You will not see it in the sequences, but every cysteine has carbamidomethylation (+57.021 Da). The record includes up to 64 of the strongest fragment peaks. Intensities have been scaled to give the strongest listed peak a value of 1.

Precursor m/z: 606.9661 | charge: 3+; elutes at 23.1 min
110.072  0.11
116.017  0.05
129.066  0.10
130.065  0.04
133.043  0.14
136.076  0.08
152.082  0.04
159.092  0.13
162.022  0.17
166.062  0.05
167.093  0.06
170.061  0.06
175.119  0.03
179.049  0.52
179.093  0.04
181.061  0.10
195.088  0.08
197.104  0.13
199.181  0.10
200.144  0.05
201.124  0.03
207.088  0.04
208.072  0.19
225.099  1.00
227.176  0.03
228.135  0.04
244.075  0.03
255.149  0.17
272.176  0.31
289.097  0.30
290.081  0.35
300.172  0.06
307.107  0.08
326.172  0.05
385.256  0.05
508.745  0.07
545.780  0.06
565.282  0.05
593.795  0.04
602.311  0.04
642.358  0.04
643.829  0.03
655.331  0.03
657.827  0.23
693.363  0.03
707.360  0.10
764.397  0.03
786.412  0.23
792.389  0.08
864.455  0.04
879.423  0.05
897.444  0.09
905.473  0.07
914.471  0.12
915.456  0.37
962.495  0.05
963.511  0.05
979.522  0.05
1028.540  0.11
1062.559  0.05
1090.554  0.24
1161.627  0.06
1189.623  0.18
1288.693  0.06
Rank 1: SHPEVSIEHLGQVVQC [almost certain, 99%]
Modified residues: only the fixed ones | Calculated monoisotopic mass: 1817.8730 Da | Error: +1.9 ppm | Share of listed intensity explained: 44% | Backbone bonds with an ion: 9 of 15 | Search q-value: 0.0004 | Source protein: Mucin-5AC (MUC5AC, P98088) | Neutral mass: 1817.876 Da | Order not fixed by the main ion series: S1-H2, P3-E8
Peak annotations: b2 225.10, y1 179.05, y2-NH3 290.08, y2-H2O 289.10, b12++ 657.83, Imm-C(cam) 133.04, a2 197.10, Imm-H 110.07, b13++ 707.36, y2 307.11, b9++ 508.75, b10++ 565.28, b8 879.42, internal-PEV 326.17, b11++ 593.80, b2-H2O 207.09, internal-PEVSIE 655.33

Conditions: The sample was sourced from Homo sapiens. Sample conditions: material: sputum. The proteins had been digested by trypsin. For these measurements the instrument was Q Exactive HF.